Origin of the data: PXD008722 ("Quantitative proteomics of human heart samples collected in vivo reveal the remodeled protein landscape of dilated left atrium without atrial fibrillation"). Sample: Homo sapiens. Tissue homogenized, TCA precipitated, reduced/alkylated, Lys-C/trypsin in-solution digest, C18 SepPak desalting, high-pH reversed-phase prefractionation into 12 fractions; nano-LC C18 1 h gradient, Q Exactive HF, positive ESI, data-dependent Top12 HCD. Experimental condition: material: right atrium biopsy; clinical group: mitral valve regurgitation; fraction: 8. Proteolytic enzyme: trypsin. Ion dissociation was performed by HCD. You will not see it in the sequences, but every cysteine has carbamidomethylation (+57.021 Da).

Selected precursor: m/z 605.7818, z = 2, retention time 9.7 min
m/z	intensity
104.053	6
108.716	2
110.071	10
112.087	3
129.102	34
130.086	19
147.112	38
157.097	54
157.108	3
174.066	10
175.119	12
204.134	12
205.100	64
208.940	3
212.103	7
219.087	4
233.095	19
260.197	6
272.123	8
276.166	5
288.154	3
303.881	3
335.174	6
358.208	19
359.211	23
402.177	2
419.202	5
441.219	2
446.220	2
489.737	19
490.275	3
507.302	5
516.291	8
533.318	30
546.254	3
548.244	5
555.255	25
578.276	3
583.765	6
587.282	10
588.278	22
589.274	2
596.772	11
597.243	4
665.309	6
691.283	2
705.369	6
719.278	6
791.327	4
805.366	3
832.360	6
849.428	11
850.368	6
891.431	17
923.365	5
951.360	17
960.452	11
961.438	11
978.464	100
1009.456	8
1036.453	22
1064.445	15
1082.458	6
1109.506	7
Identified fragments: 147.112 -> y1, 260.197 -> y2, 705.369 -> y5, 891.431 -> y7, 446.220 -> y7^2+, 978.464 -> y8, 489.737 -> y8^2+, 1109.506 -> y9, 555.255 -> y9^2+, 233.095 -> b2, 791.327 -> b7, 951.360 -> b8, 1064.445 -> b9, 129.102 -> y1-H2O, 130.086 -> y1-NH3, 960.452 -> y8-H2O, 961.438 -> y8-NH3, 546.254 -> y9-H2O^2+, 205.100 -> a2, 923.365 -> a8, 1036.453 -> a9, 596.772 -> p-H2O^2+, 104.053 -> imm. M, 112.087 -> imm. R-NH3
Likeliest peptide: TMSGERECLK, 99%
Modifications: only the fixed ones
Molecular formula: C47H83N15O18S2
Monoisotopic mass: 1209.5482 Da
Precursor mass error: +0.7 ppm
Explained intensity: 58%
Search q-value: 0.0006
Protein match: 26S proteasome non-ATPase regulatory subunit 2 (PSMD2, Q13200)
Taxon: Homo sapiens
Neutral mass: 1209.549 Da